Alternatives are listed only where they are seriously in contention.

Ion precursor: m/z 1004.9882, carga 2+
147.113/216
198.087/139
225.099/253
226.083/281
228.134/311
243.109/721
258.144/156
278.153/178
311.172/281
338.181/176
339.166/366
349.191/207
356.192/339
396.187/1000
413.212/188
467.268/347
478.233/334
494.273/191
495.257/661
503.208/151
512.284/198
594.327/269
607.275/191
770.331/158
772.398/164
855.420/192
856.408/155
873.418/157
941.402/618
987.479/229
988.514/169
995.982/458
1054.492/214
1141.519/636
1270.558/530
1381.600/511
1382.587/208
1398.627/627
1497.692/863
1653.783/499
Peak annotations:
- 147.113: y1 +K
- 278.153: y2 +M
- 349.191: y3 +A
- 478.233: y4 +E
- 607.275: y5 +E
- 770.331: y6 +Y
- 941.402: y8 +GN
- 1054.492: y9 +L
- 1141.519: y10 +S
- 1270.558: y11 +E
- 1398.627: y12 +Q
- 1497.692: y13 +V
- 1653.783: y15 +GV
- 243.109: b2 +QN
- 356.192: b3 +I
- 413.212: b4 +G
- 512.284: b5 +V
- 1381.600: y12-NH3
- 225.099: b2-H2O
- 226.083: b2-NH3
- 338.181: b3-H2O
- 339.166: b3-NH3
- 396.187: b4-NH3
- 494.273: b5-H2O
- 495.257: b5-NH3
- 594.327: b6-NH3
- 995.982: prec-H2O(2+)
- 228.134: internal-NI
- 258.144: internal-SLG
Ranking:
#1 QNIGVVQESLGNYEEAMK (high, 99%)
Precursor error: +2.3 ppm
Intensity explained: 84%
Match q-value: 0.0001
Observed mass: 2007.962 Da
Order taken from the database: Q1-N2, G11-N12

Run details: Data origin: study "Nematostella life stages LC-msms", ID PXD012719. Species sampled: Nematostella vectensis. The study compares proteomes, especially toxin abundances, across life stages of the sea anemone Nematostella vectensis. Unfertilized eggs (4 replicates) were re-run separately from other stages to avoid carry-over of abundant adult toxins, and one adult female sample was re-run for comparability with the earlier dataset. Peptides were generated by digestion with trypsin. MS instrument: Q Exactive | fragmentation: HCD.